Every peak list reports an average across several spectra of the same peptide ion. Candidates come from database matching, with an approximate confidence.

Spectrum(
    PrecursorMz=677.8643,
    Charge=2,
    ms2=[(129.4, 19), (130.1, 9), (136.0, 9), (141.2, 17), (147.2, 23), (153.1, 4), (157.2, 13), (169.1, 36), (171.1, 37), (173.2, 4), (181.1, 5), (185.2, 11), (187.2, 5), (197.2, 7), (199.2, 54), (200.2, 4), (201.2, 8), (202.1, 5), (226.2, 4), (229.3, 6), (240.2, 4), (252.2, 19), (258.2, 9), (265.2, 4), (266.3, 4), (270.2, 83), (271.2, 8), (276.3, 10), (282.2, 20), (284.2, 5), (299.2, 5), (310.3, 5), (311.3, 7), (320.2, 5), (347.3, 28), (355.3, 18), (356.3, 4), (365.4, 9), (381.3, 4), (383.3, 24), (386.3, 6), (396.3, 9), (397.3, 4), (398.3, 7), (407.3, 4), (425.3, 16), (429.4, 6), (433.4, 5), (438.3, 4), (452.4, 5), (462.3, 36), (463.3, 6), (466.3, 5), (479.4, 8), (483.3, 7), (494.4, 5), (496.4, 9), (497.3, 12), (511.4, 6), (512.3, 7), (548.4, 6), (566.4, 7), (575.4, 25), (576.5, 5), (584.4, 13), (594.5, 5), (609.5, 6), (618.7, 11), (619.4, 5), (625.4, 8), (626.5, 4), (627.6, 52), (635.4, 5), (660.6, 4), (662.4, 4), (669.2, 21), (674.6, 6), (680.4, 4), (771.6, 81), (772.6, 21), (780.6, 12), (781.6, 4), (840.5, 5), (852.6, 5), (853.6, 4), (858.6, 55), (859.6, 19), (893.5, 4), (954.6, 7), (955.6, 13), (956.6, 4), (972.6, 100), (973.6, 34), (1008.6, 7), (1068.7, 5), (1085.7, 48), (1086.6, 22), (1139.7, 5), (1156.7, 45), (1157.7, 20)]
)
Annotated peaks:
130.1	y1-NH3
147.2	y1
171.1	a2
181.1	b2-H2O
199.2	b2
252.2	b3-H2O
258.2	y2-H2O
270.2	b3
276.3	y2
347.3	y3
355.3	a4
365.4	b4-H2O
383.3	b4
386.3	y7 2+
462.3	y4
463.3	y4 M+1
479.4	b5-H2O
497.3	b5
566.4	b6-H2O
575.4	y5
576.5	y5 M+1
584.4	b6
627.6	y12 2+
669.2	prec-H2O 2+
674.6	y6
771.6	y7
772.6	y7 M+1
780.6	b8
781.6	b8 M+1
840.5	y8-H2O
858.6	y8
859.6	y8 M+1
893.5	b9
954.6	y9-H2O
955.6	y9-NH3
956.6	y9-NH3 M+1
972.6	y9
973.6	y9 M+1
1008.6	b10
1068.7	y10-NH3
1085.7	y10
1086.6	y10 M+1
1139.7	y11-NH3
1156.7	y11
1157.7	y11 M+1
Top candidate: TPALNSPVIDAEK (almost certain)
Modified residues: none
Formula: C59H99N15O21
Share of listed intensity explained: 72%
Bonds covered: 12 of 12
Stretches of unproven order: none

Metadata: Source organism: Zea mays. Fragmentation was carried out by HCD. Low-resolution MS/MS; allow 0.5 m/z on fragment masses.